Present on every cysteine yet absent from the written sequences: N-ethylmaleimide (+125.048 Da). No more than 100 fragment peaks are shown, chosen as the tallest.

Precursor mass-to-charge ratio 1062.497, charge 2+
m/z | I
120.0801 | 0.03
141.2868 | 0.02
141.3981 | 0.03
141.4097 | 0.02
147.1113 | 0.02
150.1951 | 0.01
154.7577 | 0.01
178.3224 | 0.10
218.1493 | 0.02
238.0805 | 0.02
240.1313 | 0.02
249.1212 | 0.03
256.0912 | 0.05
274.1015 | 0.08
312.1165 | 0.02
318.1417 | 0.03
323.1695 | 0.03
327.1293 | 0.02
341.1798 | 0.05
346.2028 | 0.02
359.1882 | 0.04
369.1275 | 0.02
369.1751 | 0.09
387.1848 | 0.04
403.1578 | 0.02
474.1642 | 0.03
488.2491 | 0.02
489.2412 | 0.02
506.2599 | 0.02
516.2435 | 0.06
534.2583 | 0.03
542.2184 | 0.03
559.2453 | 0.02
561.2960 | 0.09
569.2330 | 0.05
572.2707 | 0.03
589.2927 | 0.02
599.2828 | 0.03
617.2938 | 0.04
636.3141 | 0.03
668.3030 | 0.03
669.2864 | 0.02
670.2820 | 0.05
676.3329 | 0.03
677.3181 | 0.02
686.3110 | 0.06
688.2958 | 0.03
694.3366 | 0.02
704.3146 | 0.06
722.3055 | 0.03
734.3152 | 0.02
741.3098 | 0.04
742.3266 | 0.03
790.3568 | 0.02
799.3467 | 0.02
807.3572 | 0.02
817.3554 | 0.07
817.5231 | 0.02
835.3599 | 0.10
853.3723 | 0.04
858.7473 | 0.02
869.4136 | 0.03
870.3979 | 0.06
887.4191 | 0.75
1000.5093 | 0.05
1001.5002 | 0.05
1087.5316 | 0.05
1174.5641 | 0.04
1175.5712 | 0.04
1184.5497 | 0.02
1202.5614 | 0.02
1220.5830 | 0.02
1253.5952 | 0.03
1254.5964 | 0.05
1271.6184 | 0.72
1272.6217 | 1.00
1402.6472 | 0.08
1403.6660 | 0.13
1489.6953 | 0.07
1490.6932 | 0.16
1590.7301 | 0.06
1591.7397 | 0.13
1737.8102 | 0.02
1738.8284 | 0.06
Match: EGSIFTSMPSSIPNDSQQAK (confidence 99%)
PTMs: none
Elemental formula: C89H142N24O34S
Theoretical neutral mass: 2122.9841 Da
Explained intensity: 70%
Bonds covered: 16 of 19
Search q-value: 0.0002
Stretches of unproven order: E1-S3, S16-Q17
Peak annotations:
m/z 147.1113: y(1)
m/z 218.1493: y(2)
m/z 346.2028: y(3)
m/z 561.2960: y(5)
m/z 676.3329: y(6)
m/z 790.3568: y(7)
m/z 887.4191: y(8)
m/z 1000.5093: y(9)
m/z 1087.5316: y(10)
m/z 1174.5641: y(11)
m/z 1271.6184: y(12)
m/z 636.3141: y(12) 2+
m/z 1402.6472: y(13)
m/z 1489.6953: y(14)
m/z 1590.7301: y(15)
m/z 1737.8102: y(16)
m/z 869.4136: y(16) 2+
m/z 274.1015: b(3)
m/z 387.1848: b(4)
m/z 534.2583: b(5)
m/z 853.3723: b(8)
m/z 870.3979: y(8)-NH3
m/z 1253.5952: y(12)-H2O
m/z 1254.5964: y(12)-NH3
m/z 256.0912: b(3)-H2O
m/z 369.1751: b(4)-H2O
m/z 516.2435: b(5)-H2O
m/z 617.2938: b(6)-H2O
m/z 704.3146: b(7)-H2O
m/z 835.3599: b(8)-H2O
m/z 359.1882: a(4)
m/z 506.2599: a(5)
m/z 249.1212: internal FT
m/z 327.1293: internal PND
m/z 542.2184: internal PNDSQ
m/z 120.0801: immonium F
m/z 1175.5712: y(11) M+1
m/z 1272.6217: y(12) M+1

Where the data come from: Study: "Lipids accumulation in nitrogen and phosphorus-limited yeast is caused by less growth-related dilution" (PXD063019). The study's record names Yarrowia lipolytica and Rhodotorula toruloides. Recorded for this sample: strain: IFO0880; material: cells; method: label-free data-dependent acquisition, Orbitrap Fusion Lumos. Peptides were produced with trypsin as the protease. Fragmentation method: HCD.